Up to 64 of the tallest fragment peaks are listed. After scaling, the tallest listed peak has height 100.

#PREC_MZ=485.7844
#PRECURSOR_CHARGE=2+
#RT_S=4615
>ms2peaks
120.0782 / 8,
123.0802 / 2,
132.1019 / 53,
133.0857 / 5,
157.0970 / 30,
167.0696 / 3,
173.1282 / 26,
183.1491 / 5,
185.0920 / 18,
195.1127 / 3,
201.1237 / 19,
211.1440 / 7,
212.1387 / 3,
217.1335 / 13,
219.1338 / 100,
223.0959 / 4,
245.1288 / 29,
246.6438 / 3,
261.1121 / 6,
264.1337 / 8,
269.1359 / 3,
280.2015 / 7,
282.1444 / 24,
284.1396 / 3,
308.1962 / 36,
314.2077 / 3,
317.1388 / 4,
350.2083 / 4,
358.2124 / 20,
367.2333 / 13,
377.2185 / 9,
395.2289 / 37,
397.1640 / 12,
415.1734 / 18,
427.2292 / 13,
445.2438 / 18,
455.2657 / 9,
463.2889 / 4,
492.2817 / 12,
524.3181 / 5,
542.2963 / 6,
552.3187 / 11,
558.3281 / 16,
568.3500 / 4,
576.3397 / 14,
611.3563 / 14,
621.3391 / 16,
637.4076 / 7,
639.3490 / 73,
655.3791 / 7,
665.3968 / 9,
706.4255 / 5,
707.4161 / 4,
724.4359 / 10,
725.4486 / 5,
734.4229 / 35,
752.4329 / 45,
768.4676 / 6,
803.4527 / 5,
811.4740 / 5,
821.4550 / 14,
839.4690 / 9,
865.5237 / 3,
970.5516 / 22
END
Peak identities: 132.10 -> y1; 157.10 -> a2; 183.15 -> int PL-CO; 185.09 -> b2; 195.11 -> int PP; 201.12 -> y2-H2O; 211.14 -> int PL; 217.13 -> int PF-CO; 219.13 -> y2; 245.13 -> int PF; 264.13 -> b3-H2O; 282.14 -> b3; 308.20 -> int PPL; 314.21 -> y3-H2O; 358.21 -> int LPF; 367.23 -> a4; 377.22 -> b4-H2O; 395.23 -> b4; 445.24 -> int PFLS; 455.27 -> int PLPF; 492.28 -> b5; 552.32 -> int PPLPF; 558.33 -> y5-H2O; 568.35 -> int PLPFL; 576.34 -> y5; 611.36 -> a6; 621.34 -> b6-H2O; 639.35 -> b6; 655.38 -> int PLPFLS; 724.44 -> a7; 734.42 -> b7-H2O; 752.43 -> b7; 768.47 -> y7-H2O; 811.47 -> a8; 821.46 -> b8-H2O; 839.47 -> b8; 865.52 -> y8-H2O
Likeliest peptide: SPPLPFLSL (prob. 0.99)
Mods: none
Mass error: +0.7 ppm
Bonds covered: 7 of 8
Protein match: Cytoplasmic polyadenylation element-binding protein 1 (CPEB1, Q9BZB8)
Protein positions: 208-216
Residues whose order the peaks leave open: S1-P2

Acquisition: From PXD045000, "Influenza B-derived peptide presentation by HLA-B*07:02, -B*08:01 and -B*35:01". The sample derives from Homo sapiens. Recorded for this sample: strain: C1R.B*07:02; material: B-lymphoblastoid cells; genotype: transfected with HLA-B*07:02; treatment: uninfected; extract: HLA class I peptides immunopurified with W6/32 antibody; fraction: pool 6. Peptides analyzed as is, no protease digest. Note that the instrument was Q Exactive.